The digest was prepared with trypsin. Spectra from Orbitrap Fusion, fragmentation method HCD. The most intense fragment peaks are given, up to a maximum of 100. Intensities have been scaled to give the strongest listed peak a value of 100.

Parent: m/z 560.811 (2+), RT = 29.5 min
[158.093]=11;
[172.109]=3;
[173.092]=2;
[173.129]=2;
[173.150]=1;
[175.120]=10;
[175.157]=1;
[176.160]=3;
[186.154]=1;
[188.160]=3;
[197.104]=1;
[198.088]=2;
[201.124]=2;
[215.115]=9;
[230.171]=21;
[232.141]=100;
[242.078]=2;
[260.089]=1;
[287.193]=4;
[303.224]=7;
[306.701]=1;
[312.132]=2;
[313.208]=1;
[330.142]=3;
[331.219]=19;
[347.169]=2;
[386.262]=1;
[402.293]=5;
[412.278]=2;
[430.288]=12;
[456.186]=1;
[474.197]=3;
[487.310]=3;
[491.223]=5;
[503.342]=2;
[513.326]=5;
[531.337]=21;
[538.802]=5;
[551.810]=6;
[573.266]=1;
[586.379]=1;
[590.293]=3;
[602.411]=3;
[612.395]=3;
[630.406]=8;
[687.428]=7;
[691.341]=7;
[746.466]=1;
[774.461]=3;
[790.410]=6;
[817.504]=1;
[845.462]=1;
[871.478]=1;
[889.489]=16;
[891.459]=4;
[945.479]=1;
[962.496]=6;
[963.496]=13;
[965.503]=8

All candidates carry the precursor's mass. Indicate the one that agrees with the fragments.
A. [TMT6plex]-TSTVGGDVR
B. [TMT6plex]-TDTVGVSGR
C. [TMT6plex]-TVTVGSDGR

C.

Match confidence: 99%
Fragment matches:
mz,ion
175.120,y1
232.141,y2
347.169,y3
491.223,y5
590.293,y6
691.341,y7
790.410,y8
331.219,b1
430.288,b2
531.337,b3
630.406,b4
687.428,b5
774.461,b6
889.489,b7
158.093,y1-NH3
215.115,y2-NH3
330.142,y3-NH3
474.197,y5-NH3
573.266,y6-NH3
412.278,b2-H2O
513.326,b3-H2O
612.395,b4-H2O
871.478,b7-H2O
303.224,a1
402.293,a2
503.342,a3
602.411,a4
746.466,a6
551.810,p-H2O^2
173.129,internal VT-CO
201.124,internal VT
242.078,internal GSD-H2O
260.089,internal GSD
230.171,intact tag